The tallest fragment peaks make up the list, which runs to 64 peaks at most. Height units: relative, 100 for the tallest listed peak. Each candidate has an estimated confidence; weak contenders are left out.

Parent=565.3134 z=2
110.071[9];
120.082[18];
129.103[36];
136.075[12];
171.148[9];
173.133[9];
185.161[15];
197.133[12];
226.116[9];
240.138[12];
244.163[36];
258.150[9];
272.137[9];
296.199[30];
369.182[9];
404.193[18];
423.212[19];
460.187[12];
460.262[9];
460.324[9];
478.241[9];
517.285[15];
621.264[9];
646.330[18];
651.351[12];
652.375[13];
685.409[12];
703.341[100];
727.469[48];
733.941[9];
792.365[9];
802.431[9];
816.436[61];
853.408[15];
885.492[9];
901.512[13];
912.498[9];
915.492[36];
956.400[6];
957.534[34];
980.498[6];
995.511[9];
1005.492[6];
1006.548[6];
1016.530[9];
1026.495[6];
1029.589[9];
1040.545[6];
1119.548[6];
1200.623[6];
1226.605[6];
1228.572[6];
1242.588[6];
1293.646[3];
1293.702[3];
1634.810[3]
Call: ITVIGEIC[Carbamidomethyl]PK
Estimated confidence: 0.90
Chemical formula: C50H88N12O15S
Precursor error: -8.0 ppm
Share of listed intensity explained: 44%
Backbone bonds with an ion: 8 of 9
Precursor neutral mass: 1128.612 Da
Peak identities: 244.16 y2; 404.19 y3; 517.29 y4; 646.33 y5; 703.34 y6; 816.44 y7; 915.49 y8; 1016.53 y9; 129.10 y1-H2O; 296.20 b3-H2O; 460.19 int(GEIC[Carbamidomethyl])

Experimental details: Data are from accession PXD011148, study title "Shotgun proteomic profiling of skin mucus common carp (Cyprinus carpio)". The analysed material came from Cyprinus carpio. Conditions of this sample: material: skin mucus; treatment: Ichthyophthirius multifiliis exposure by cohabitation; time: 1 day post-exposure; group: exposed 1 day. Protein cleavage by trypsin. MS instrument: TripleTOF 5600.